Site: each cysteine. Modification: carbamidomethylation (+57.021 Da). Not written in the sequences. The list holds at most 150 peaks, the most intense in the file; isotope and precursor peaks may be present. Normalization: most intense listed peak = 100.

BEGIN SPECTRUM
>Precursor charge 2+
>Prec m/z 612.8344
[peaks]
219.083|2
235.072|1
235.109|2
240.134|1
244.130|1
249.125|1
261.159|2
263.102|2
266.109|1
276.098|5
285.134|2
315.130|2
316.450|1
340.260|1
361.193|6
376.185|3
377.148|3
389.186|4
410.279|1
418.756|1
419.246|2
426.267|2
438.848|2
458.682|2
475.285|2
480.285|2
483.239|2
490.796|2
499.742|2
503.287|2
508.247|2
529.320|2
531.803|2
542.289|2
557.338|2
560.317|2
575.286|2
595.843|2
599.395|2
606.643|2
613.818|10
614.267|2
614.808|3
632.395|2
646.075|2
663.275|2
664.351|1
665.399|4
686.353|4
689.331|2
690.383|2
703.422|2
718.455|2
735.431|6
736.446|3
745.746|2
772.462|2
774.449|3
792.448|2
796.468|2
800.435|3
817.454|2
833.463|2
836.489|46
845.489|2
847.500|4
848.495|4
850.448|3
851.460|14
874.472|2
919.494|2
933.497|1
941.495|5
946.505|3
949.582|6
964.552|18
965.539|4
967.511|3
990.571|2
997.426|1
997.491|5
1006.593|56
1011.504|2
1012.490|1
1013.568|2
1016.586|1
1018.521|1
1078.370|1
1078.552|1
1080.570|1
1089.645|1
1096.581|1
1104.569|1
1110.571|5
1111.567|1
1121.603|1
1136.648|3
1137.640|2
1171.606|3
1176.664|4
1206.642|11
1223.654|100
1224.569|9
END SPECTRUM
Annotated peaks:
- b2, 219.083
- y2-NH3, 244.130
- y2, 261.159
- b3, 276.098
- a4, 361.193
- b4, 389.186
- y6 2+, 418.756
- y7 2+, 475.285
- y9-H2O 2+, 560.317
- b6-H2O, 686.353
- y5, 735.431
- b7-NH3, 800.435
- b7, 817.454
- y6, 836.489
- b8-H2O, 946.505
- y7, 949.582
- y8, 1006.593
- b9, 1078.552
Peptide matches:
- SMGITK[+86.0368]LFNK	90%
PTMs: hydroxyisobutyrylation on K6
Mass error: -3.4 ppm
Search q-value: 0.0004
Residues whose order the peaks leave open: S1-M2, K6-L7

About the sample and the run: Species: Mus musculus. Protease: trypsin. These spectra were measured on timsTOF Pro. Where isotope peaks gave a fragment's charge, it was converted to its singly charged m/z.